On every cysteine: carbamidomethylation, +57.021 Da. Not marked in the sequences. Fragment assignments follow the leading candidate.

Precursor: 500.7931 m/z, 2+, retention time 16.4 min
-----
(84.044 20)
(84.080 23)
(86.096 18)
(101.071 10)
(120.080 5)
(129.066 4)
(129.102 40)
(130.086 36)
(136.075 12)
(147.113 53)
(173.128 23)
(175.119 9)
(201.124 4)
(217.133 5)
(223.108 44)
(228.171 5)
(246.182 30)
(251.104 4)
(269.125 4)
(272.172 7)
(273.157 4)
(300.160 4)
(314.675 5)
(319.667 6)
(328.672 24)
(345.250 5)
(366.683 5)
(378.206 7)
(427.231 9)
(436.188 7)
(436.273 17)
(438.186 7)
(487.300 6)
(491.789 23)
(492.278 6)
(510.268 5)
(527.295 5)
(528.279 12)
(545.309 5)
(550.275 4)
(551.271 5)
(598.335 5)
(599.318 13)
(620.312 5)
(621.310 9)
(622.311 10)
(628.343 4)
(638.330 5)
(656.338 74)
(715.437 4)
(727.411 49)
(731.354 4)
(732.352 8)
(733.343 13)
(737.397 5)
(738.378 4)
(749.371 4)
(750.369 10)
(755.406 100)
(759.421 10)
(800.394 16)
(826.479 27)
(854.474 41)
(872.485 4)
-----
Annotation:
147.113: y1 +K
246.182: y2 +V
345.250: y3 +V
715.437: y6 +ELQ
436.273: y7²⁺ +R
528.279: b4
656.338: b5 +Q
328.672: b5²⁺
755.406: b6 +V
378.206: b6²⁺
854.474: b7 +V
129.102: y1-H2O
130.086: y1-NH3
228.171: y2-H2O
269.125: b2-NH3
510.268: b4-H2O
638.330: b5-H2O
319.667: b5-H2O²⁺
737.397: b6-H2O
738.378: b6-NH3
628.343: a5
727.411: a6
826.479: a7
491.789: precursor-H2O²⁺
492.278: precursor-NH3²⁺
527.295: int(RELQ)
84.044: imm. E-H2O
84.080: imm. K-NH3
86.096: imm. L/I
101.071: imm. Q
Ranked matches:
- ERELQVVK	firm, 99%
Modifications: none; Formula: C43H77N13O14; Precursor mass error: +0.4 ppm; Bond coverage: 6 of 7; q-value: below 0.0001; Species: Pisum sativum; Precursor neutral mass: 999.572 Da; Stretches of unproven order: E3-L4

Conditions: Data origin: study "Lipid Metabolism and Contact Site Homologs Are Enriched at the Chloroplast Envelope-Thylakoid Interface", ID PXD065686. The origin of the sample is Lathyrus oleraceus. The sample: material: chloroplast membrane fraction; extract: sucrose gradient membrane fraction, in-gel tryptic digest. The protein sample was treated with trypsin for digestion. Recorded on Orbitrap Eclipse.